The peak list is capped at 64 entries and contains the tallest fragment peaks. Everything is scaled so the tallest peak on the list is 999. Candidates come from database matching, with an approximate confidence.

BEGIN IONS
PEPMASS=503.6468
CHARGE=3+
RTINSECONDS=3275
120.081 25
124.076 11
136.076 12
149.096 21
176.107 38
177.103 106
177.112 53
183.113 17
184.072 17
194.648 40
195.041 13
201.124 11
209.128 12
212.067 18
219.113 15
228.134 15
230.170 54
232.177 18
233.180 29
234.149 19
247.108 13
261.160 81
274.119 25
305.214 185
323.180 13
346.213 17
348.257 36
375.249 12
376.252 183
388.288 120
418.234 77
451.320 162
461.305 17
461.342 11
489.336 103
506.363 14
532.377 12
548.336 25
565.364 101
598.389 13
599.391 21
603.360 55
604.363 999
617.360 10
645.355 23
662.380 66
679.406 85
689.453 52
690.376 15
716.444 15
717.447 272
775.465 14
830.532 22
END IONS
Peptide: (+304.21)-ALDLLNNK(+304.21), very high, 99%
Formula: C55[13C]14H119N13[15N]4O19 | Theoretical neutral mass: 1507.9219 Da | Mass error: -2.2 ppm | Share of listed intensity explained: 68% | Cleavages seen: 7 of 7 | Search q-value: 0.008 | Source protein: HEAT repeat-containing protein 1 (HEATR1, Q9H583) | Residues: 1619-1626 | Taxon: Homo sapiens | Precursor neutral mass: 1507.919 Da | Stretches of unproven order: none
Marked peaks: 228.134 internal LN | 305.214 whole tag | 348.257 a1 | 376.252 b1 | 451.320 y1 | 461.342 a2 | 489.336 b2 | 548.336 y2-NH3 | 565.364 y2 | 604.363 b3 | 662.380 y3-NH3 | 679.406 y3 | 689.453 a4 | 717.447 b4 | 775.465 y4-NH3 | 830.532 b5

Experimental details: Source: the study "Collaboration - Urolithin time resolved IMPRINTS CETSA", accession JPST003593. organism=Homo sapiens. Sample details: strain: HEK293; material: cells; fraction: 18. Enzyme: trypsin. Acquisition details: instrument Q Exactive, fragmentation HCD.